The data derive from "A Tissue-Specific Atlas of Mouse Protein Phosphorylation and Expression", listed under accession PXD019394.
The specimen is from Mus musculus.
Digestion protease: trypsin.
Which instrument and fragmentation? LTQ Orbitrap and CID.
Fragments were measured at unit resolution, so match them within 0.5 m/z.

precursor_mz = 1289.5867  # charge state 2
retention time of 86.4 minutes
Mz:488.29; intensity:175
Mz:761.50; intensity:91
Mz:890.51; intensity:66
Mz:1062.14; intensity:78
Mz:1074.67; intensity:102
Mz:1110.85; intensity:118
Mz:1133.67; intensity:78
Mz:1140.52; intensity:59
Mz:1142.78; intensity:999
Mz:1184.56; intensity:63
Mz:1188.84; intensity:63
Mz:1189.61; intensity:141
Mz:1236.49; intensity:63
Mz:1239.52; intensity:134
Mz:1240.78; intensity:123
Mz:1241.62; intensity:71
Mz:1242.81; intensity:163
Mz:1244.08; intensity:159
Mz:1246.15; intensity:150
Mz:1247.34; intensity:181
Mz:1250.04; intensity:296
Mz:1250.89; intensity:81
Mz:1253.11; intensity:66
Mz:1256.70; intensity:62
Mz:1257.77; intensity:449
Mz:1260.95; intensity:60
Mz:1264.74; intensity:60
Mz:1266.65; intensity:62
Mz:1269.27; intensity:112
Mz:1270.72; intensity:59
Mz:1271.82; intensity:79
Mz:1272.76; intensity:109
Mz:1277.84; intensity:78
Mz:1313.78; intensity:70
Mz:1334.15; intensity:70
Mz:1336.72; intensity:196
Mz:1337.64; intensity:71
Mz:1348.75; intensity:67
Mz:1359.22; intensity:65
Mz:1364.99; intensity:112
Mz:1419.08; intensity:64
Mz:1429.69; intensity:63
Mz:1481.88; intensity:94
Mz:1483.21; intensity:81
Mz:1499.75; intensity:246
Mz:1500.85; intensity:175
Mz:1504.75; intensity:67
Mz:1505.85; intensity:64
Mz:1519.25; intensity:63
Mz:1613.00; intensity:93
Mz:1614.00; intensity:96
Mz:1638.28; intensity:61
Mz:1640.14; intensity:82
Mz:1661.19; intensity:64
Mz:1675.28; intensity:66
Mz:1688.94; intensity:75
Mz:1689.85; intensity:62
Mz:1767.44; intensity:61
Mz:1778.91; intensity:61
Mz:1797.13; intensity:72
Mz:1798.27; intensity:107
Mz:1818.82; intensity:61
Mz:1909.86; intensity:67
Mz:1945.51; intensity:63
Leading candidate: FM[Oxidation]PIM[Oxidation]QWLYFDALEC[Carbamidomethyl]LPEDK
Confidence: good
Molecular formula: C119H172N24O34S3; Error: -1.6 ppm; Explained intensity: 41%; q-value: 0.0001; Taxon: Mus musculus; Measured neutral mass: 2577.159 Da; Stretches of unproven order: F1-M2, P3-W7, A12-L13, C15-L16, P17-K20
Assignments:
488.29	y4
761.50	y6
890.51	y7
1074.67	y9
1133.67	y18-18(2+)
1142.78	y18(2+)
1189.61	y10
1242.81	b9
1336.72	y11
1337.64	y11+i
1499.75	y12
1500.85	y12+i
1504.75	b11
1505.85	b11+i
1613.00	y13
1614.00	y13+i
1688.94	b13
1689.85	b13+i